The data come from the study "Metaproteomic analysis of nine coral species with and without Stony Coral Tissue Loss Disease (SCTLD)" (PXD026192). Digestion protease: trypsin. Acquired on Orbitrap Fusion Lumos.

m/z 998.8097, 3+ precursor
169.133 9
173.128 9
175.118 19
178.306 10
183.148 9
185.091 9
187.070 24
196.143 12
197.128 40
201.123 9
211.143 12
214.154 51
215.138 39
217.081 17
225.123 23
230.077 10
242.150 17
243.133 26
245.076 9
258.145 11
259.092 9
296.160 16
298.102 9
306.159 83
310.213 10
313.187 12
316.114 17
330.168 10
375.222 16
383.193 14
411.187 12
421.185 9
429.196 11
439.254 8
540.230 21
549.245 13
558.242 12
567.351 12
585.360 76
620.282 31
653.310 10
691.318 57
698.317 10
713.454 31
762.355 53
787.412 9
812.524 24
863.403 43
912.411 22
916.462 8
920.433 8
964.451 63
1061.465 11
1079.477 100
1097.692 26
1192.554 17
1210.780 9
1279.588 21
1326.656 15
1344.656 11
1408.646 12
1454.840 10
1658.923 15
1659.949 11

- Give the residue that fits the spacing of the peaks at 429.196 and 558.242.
  The two peaks differ by 129.046; this matches glutamate (E), residue mass 129.043.

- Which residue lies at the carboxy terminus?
  Arginine, written R.

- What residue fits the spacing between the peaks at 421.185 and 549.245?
  It works out to 128.060, which fits glutamine (Q) (residue mass 128.059).

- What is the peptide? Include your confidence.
  ELGEELESLKSELEESIDTTAAAQDMR
Posterior probability: 99%

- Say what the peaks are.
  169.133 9 ?
173.128 9 int. SL-CO
175.118 19 y1
178.306 10 ?
183.148 9 ?
185.091 9 ?
187.070 24 int. GE
196.143 12 ?
197.128 40 ?
201.123 9 int. SL
211.143 12 ?
214.154 51 ?
215.138 39 a2
217.081 17 int. ES
225.123 23 b2-H2O
230.077 10 ?
242.150 17 ?
243.133 26 b2
245.076 9 ?
258.145 11 ?
259.092 9 int. EE
296.160 16 ?
298.102 9 int. GEE-H2O
306.159 83 y2
310.213 10 ?
313.187 12 ?
316.114 17 int. GEE
330.168 10 int. LES
375.222 16 ?
383.193 14 ?
411.187 12 b4-H2O
421.185 9 y3
429.196 11 b4
439.254 8 ?
540.230 21 b5-H2O
549.245 13 y4
558.242 12 b5
567.351 12 ?
585.360 76 ?
620.282 31 y5
653.310 10 b6-H2O
691.318 57 y6
698.317 10 ?
713.454 31 ?
762.355 53 y7
787.412 9 ?
812.524 24 ?
863.403 43 y8
912.411 22 ?
916.462 8 ?
920.433 8 ?
964.451 63 y9
1061.465 11 y10-H2O
1079.477 100 y10
1097.692 26 ?
1192.554 17 y11
1210.780 9 ?
1279.588 21 y12
1326.656 15 ?
1344.656 11 b12
1408.646 12 y13
1454.840 10 ?
1658.923 15 ?
1659.949 11 ?